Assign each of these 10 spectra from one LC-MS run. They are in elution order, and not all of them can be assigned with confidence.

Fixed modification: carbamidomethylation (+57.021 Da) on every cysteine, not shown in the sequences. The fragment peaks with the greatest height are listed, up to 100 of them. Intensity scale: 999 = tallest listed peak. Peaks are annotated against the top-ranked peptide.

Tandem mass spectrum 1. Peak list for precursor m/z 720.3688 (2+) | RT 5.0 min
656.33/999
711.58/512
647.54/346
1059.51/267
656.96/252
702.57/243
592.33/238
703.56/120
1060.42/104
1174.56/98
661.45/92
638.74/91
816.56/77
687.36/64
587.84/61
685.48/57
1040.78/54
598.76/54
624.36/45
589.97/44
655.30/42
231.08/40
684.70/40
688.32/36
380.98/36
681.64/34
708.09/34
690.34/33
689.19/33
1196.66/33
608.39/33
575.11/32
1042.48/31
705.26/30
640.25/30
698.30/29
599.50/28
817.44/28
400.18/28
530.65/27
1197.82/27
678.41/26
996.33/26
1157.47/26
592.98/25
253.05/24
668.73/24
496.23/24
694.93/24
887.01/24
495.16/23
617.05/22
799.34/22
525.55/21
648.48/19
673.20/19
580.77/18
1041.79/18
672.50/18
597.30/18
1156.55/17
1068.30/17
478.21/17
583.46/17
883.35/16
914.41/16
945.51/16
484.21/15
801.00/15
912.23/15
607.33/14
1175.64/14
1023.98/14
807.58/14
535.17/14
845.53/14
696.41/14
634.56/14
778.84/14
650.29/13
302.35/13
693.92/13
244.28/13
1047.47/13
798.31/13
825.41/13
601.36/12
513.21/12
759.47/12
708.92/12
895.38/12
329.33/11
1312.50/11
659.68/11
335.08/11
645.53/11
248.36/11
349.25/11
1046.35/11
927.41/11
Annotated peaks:
  400.18 y3 +RPK
  816.56 y8
  1059.51 y10 +NE
  1174.56 y11 +D
  587.84 y11^2
  656.33 y12^2 +H
  495.16 b4
  624.36 b5 +E
  1196.66 b11
  1042.48 y10-NH3
  647.54 b12^2 or y12-H2O^2
  711.58 p-H2O^2
  817.44 y8 iso1
  1060.42 y10 iso1
  1175.64 y11 iso1
  1197.82 b11 iso1
Ranked matches:
* KHDNEGSGSKRPK 0.90
Modified residues: none | Mass error: -3.2 ppm | Backbone bonds with an ion: 7 of 12 | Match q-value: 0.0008 | Source protein: X-ray repair cross-complementing protein 6 (XRCC6, P12956) | Residues whose order the peaks leave open: G6-K10, P12-K13

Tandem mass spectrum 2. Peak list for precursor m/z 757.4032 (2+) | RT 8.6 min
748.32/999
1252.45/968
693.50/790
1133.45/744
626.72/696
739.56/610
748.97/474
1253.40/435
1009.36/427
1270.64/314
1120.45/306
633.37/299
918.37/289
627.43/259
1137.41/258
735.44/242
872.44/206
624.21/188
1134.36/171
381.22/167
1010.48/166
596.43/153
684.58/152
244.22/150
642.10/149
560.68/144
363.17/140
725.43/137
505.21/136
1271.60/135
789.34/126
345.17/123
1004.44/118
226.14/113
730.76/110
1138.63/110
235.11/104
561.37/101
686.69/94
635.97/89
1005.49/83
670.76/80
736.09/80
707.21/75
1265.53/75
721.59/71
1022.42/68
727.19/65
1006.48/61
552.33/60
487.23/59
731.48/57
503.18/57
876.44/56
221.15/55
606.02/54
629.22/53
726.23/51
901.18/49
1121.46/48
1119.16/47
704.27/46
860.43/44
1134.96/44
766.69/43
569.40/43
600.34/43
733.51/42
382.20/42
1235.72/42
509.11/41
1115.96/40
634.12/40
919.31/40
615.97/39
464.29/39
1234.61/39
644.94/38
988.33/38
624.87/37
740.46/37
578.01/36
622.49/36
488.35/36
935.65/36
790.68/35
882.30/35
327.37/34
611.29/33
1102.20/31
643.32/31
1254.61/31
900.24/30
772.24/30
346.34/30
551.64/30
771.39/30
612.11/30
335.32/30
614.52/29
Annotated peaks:
  244.22 y2 +PK
  381.22 y3 +H
  596.43 y5 +SK
  725.43 y6 +E
  872.44 y7 +F
  1009.36 y8 +H
  1137.41 y9 +Q
  1265.53 y10 +K
  633.37 y10^2
  505.21 b4
  642.10 b5 +H
  789.34 b6 +F
  918.37 b7 +E
  1133.45 b9 +SK
  1270.64 b10 +H
  635.97 b10^2
  684.58 b11^2 +P
  226.14 y2-H2O
  487.23 b4-H2O
  624.21 b5-H2O
  771.39 b6-H2O
  772.24 b6-NH3
  988.33 b8-NH3
  1252.45 b10-H2O
  221.15 a2
  363.17 y3-H2O or y6^2
  748.32 p-H2O^2
  382.20 y3 iso1
  919.31 b7 iso1
  1010.48 y8 iso1
  1134.36 b9 iso1
  1253.40 b10-H2O iso1
  1271.60 b10 iso1
Ranked matches:
* TFKQHFESKHPK 0.99
Modified residues: none | Mass error: +5.3 ppm | Backbone bonds with an ion: 9 of 11 | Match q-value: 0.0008 | Source protein: Zinc finger protein 706 (ZNF706, Q9Y5V0) | Residues whose order the peaks leave open: T1-F2, S8-K9

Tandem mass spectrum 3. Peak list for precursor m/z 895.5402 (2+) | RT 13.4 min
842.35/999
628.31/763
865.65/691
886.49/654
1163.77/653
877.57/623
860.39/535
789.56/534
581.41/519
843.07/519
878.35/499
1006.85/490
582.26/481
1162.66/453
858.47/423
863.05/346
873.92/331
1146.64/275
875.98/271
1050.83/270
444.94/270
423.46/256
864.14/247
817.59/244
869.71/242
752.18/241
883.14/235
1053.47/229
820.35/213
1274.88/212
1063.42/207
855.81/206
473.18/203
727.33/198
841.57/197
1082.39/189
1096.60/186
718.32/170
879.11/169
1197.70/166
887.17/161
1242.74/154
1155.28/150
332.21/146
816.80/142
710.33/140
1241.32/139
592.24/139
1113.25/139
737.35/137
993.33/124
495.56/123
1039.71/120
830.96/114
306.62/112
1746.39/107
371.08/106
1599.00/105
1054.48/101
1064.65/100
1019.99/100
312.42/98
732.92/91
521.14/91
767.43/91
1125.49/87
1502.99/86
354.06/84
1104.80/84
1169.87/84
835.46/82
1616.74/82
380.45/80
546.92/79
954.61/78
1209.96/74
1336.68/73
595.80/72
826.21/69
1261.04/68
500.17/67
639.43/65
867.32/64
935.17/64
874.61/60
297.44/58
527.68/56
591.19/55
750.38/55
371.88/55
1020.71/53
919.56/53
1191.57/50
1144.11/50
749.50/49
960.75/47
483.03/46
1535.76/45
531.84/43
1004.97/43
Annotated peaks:
  581.41 y5
  737.35 y6 +R
  865.65 y7 +K
  1063.42 y9 +PT
  1162.66 y10 +V
  639.43 y11^2 +D
  628.31 b7
  727.33 b8 +V
  1053.47 b11 +PTK
  1502.99 b15
  710.33 b8-NH3
  1191.57 b12-H2O
  1599.00 b16-NH3
  886.49 p-H2O^2
  1054.48 b11 iso1
Ranked matches:
* KAAGKGDVPTKRPPVLR 0.90
Modified residues: none | Mass error: -1.6 ppm | Backbone bonds with an ion: 7 of 16 | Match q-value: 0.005 | Source protein: Large ribosomal subunit protein eL8 (RPL7A, P62424) | Residues whose order the peaks leave open: K1-G6, P9-T10, P13-V15, L16-R17

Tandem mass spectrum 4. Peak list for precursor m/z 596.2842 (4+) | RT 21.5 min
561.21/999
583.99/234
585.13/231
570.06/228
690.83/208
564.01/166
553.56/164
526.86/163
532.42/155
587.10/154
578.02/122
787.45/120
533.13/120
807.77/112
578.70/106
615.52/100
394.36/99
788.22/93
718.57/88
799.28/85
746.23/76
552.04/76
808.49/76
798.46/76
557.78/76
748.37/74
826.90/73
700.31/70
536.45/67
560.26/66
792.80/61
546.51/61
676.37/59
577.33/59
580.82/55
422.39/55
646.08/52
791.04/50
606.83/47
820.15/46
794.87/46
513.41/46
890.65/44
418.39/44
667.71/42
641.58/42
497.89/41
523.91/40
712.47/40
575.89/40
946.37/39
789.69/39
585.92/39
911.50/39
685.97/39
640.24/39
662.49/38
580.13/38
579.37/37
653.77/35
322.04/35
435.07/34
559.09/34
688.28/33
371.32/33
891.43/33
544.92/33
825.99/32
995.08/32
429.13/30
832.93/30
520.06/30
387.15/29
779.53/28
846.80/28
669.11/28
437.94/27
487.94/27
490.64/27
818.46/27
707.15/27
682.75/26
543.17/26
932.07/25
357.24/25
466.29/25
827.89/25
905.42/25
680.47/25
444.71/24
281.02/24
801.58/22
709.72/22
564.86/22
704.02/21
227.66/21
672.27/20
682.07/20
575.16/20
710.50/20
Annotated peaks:
  561.21 y5
  700.31 b6
  787.45 b7 +S
  394.36 b7^2
  532.42 b9^2 +EM(+15.99)
Ranked matches:
* IEDTIQSEM(+15.99)LGTQETEVEASR 0.65
* HKLSHSDEKPFECPICNQR 0.15
Different peptides fit this precursor.

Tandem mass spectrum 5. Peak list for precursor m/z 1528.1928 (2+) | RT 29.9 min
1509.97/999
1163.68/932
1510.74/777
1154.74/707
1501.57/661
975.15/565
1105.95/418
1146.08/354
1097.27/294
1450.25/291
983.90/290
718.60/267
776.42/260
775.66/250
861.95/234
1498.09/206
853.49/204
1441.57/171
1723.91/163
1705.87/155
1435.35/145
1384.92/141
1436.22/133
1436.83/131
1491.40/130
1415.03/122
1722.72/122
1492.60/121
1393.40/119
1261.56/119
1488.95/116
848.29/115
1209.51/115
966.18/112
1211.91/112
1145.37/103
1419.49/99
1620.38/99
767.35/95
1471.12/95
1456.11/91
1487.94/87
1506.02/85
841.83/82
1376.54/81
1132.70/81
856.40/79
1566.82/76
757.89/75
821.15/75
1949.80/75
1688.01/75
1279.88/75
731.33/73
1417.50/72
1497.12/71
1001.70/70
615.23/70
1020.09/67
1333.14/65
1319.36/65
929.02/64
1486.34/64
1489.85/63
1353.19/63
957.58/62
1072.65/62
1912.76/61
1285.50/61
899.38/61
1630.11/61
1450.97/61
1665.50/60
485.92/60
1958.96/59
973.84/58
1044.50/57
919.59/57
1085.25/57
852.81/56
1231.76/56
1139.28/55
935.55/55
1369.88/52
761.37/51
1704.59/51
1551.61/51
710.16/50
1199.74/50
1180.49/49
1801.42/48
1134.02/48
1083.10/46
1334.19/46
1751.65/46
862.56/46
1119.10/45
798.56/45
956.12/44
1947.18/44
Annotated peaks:
  798.56 y7
  935.55 y8 +H
  1072.65 y9 +H
  1209.51 y10 +H
  1722.72 y15
  861.95 y15^2
  919.59 y16^2 +D
  1105.95 y19^2 +EDE
  1163.68 y20^2 +D
  1285.50 y22^2 +ED
  1384.92 y24^2 +VV
  1435.35 y25^2 +T
  615.23 b6
  1620.38 b15
  1705.87 y15-NH3
  1949.80 y17-NH3
  975.15 y17-H2O^2
  1154.74 y20-H2O^2
Ranked matches:
* SVTVVEDDEDEDGDDLLHHHHVSGSRR 0.99
Modified residues: none | Mass error: +1.5 ppm | Backbone bonds with an ion: 13 of 26 | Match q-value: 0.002 | Source protein: Isoform C of Prelamin-A/C (LMNA, P02545-2) | Residues whose order the peaks leave open: S1-V2, E9-E11, G13-D15, H21-R27

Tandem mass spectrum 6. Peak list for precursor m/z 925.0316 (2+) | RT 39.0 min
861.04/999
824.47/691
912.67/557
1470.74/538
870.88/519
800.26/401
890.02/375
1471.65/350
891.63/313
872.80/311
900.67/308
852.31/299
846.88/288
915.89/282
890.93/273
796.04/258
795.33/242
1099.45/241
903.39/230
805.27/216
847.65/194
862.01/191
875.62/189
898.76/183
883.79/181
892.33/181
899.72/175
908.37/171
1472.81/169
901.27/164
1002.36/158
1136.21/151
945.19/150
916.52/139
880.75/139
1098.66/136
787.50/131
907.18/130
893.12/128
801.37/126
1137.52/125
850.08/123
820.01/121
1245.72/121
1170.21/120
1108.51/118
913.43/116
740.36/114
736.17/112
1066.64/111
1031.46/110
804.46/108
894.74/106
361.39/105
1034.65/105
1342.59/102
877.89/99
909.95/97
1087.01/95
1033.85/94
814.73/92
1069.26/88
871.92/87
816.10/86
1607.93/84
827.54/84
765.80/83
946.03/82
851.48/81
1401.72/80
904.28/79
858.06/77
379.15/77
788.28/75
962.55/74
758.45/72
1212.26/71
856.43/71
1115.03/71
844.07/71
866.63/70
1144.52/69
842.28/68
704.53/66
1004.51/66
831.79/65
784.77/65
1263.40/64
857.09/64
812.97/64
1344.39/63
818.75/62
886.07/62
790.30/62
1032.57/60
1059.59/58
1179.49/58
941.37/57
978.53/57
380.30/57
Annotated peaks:
  1031.46 y9
  1144.52 y10 +I
  1470.74 y13 +PQT
  736.17 y13^2
  1607.93 y14 +H
  804.46 y14^2
  861.04 y15^2 +I
  379.15 b3 +KIH
  1059.59 b10
  1401.72 b12 +WR
  1245.72 y11 or b11
  915.89 p-H2O^2
  1032.57 y9 iso1
  1471.65 y13 iso1
Ranked matches:
* KIHPQTIIAGWREATK 0.99
Modified residues: none | Mass error: +6.3 ppm | Backbone bonds with an ion: 7 of 15 | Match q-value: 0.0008 | Source protein: T-complex protein 1 subunit beta (CCT2, P78371) | Residues whose order the peaks leave open: P4-T6, I8-G10, W11-R12, E13-K16

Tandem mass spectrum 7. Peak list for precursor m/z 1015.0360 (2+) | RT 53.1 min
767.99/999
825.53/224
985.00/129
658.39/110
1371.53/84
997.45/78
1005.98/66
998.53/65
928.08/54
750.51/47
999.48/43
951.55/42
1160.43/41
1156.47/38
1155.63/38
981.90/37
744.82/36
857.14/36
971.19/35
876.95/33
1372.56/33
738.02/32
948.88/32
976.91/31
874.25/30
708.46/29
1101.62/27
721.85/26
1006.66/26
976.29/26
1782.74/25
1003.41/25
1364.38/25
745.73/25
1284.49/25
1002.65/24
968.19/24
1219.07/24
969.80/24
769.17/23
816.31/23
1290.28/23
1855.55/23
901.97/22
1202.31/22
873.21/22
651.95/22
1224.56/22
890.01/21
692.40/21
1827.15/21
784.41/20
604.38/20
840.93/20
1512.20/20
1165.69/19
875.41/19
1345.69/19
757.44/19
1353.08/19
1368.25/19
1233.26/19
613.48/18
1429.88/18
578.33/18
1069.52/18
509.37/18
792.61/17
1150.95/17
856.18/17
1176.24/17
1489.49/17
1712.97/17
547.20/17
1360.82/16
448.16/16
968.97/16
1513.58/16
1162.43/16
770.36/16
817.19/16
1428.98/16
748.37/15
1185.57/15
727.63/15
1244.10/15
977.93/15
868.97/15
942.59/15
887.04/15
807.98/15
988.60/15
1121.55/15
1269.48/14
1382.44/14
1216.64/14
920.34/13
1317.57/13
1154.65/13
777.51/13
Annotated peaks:
  658.39 y7
  1155.63 y11
  767.99 y14^2 +HLE
  825.53 y15^2 +D
  890.01 y16^2 +E
  874.25 b7
  1371.53 b11
  1224.56 b10-H2O
  1005.98 p-H2O^2
  875.41 b7 iso1
  1372.56 b11 iso1
Ranked matches:
* LHEDHLERVLEAAAQAAR 0.99
Modified residues: none | Mass error: +3.6 ppm | Backbone bonds with an ion: 5 of 17 | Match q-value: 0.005 | Source protein: Exosome complex component RRP41 (EXOSC4, Q9NPD3) | Residues whose order the peaks leave open: L1-H2, H5-E7, R8-E11, A12-R18

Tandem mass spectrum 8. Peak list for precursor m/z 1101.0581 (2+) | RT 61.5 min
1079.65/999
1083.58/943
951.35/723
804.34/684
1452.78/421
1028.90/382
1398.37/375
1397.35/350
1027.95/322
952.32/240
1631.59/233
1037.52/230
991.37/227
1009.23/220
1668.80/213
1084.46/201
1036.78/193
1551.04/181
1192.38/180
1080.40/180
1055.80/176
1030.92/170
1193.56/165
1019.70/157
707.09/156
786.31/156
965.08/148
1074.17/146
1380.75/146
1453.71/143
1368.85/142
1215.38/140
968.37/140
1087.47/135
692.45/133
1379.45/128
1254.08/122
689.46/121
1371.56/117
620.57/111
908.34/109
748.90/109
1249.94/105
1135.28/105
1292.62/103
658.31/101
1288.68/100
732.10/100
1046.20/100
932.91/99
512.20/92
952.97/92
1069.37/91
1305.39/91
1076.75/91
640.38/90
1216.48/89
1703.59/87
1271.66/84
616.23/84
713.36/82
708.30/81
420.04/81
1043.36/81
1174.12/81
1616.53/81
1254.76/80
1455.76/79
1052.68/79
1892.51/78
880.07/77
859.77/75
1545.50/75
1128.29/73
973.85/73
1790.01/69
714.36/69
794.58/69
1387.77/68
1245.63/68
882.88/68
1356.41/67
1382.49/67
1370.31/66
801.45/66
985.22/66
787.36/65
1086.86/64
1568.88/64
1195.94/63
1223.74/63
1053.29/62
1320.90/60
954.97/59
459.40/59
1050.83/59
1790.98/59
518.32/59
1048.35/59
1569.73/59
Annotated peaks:
  707.09 y6
  804.34 y7 +P
  951.35 y8 +F
  1079.65 y9 +K
  1192.38 y10 +L
  1305.39 y11 +I
  1452.78 y12 +F
  1668.80 y14 +TD
  420.04 b3 +CMQ
  748.90 b6 +LTD
  1009.23 b8 +FI
  1397.35 b11 +LKF
  1631.59 b13 +PH
  859.77 b14^2 +S
  1027.95 b17^2 +AHQ
  786.31 y7-H2O
  616.23 b5-H2O
  732.10 b6-NH3
  991.37 b8-H2O
  1379.45 b11-H2O
  952.32 y8 iso1
  1193.56 y10 iso1
  1398.37 b11 iso1
  1453.71 y12 iso1
Ranked matches:
* CMQLTDFILKFPHSAHQK 0.99
Modified residues: only the fixed ones | Mass error: +4.3 ppm | Backbone bonds with an ion: 12 of 17 | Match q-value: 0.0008 | Source protein: Large ribosomal subunit protein eL14 (RPL14, P50914) | Residues whose order the peaks leave open: C1-Q3, T5-D6, A15-Q17

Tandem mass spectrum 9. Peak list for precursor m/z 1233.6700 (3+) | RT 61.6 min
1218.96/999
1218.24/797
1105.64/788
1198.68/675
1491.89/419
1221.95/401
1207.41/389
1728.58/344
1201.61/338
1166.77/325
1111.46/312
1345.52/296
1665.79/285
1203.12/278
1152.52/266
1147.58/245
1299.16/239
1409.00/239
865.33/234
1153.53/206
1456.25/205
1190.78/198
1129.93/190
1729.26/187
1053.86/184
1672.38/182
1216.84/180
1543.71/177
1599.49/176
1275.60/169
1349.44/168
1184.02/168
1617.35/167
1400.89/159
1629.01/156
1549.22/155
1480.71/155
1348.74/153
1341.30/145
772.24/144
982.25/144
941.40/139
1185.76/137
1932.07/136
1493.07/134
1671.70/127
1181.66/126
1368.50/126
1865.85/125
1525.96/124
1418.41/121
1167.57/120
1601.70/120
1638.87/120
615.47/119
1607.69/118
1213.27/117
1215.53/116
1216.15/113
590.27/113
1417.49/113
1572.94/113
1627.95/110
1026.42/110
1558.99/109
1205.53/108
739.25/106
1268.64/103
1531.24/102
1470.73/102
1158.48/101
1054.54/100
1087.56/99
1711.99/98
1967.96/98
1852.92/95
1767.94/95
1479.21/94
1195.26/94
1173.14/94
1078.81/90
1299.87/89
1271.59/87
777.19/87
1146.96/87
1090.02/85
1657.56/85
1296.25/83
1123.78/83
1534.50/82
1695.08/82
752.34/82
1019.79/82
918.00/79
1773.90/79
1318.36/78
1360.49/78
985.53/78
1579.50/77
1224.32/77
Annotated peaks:
  615.47 y5
  752.34 y6 +H
  865.33 y7 +I
  1299.16 y23^2
  1456.25 y26^2 +NSI
  1491.89 y27^2 +A
  1617.35 y29^2 +HL
  1215.53 b12
  918.00 b18^2
  1054.54 b21^2 +TNG
  1296.25 b25^2
  1360.49 b26^2 +K
  1728.58 b32^2
  1348.74 y11-H2O
  1198.68 b12-NH3
Ranked matches:
* AIKGPHLANSILFQSSGLTNGIIEEKDIHEELPK 0.99
Modified residues: none | Mass error: +5.5 ppm | Backbone bonds with an ion: 13 of 33 | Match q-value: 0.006 | Source protein: Guanine nucleotide-binding protein-like 3 (GNL3, Q9BVP2) | Residues whose order the peaks leave open: A1-P5, H6-L7, N9-I11, F13-L18, T19-G21, I22-E25, E30-L32, P33-K34

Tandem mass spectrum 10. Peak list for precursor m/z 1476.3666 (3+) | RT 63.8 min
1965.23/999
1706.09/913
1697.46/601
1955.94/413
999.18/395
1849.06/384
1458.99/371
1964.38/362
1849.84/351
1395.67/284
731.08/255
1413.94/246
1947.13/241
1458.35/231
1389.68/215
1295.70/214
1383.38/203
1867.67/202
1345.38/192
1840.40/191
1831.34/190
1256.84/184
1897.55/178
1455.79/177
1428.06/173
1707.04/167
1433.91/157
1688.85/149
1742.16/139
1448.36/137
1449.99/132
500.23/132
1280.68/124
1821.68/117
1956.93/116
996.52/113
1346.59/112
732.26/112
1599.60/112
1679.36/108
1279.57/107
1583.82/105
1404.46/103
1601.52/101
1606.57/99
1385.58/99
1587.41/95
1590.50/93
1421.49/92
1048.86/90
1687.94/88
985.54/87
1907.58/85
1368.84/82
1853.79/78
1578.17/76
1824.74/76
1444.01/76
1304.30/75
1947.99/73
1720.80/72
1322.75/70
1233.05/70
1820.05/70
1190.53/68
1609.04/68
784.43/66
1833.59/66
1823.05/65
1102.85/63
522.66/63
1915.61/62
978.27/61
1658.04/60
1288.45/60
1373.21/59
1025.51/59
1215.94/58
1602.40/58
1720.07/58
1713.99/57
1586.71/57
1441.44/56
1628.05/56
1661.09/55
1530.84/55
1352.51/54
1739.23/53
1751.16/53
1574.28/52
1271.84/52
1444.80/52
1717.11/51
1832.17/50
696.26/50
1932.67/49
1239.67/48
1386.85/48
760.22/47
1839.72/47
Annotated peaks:
  996.52 y8
  1256.84 y10 +FL
  1385.58 y11 +E
  1965.23 y16
  1609.04 y26^2
  1706.09 y28^2 +PP
  1849.06 y31^2 +SKA
  1395.67 y35^3
  1433.91 y36^3 +D
  1345.38 b23^2
  1413.94 b24^2 +H
  1586.71 b27^2 +SEE
  1833.59 b31^2
  1583.82 y13-H2O
  1947.13 y16-H2O
  1448.36 b25-H2O^2
  1751.16 b30-H2O^2
  1368.84 y22^2 or y11-NH3
  1947.99 y16-H2O iso1
Ranked matches:
* KDEENDSKAPPHELTEEEKQQILHSEEFLSFFDHSTR 0.90
Modified residues: none | Mass error: +3.5 ppm | Backbone bonds with an ion: 12 of 36 | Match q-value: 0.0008 | Source protein: Cytoplasmic dynein 1 intermediate chain 2 (DYNC1I2, Q13409) | Residues whose order the peaks leave open: E3-D6, S7-A9, H12-Q21, S25-E26, F28-L29, S30-F31, F32-R37

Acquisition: Species: Homo sapiens. Sample conditions: material: cultured cells; health: colorectal cancer; mixed cell lines: SW480 (non-metastatic) and SW620 (metastatic). Digestion was done with trypsin. Instrument = LTQ Orbitrap Velos. Fragments were measured at unit resolution, so match them within 0.5 m/z.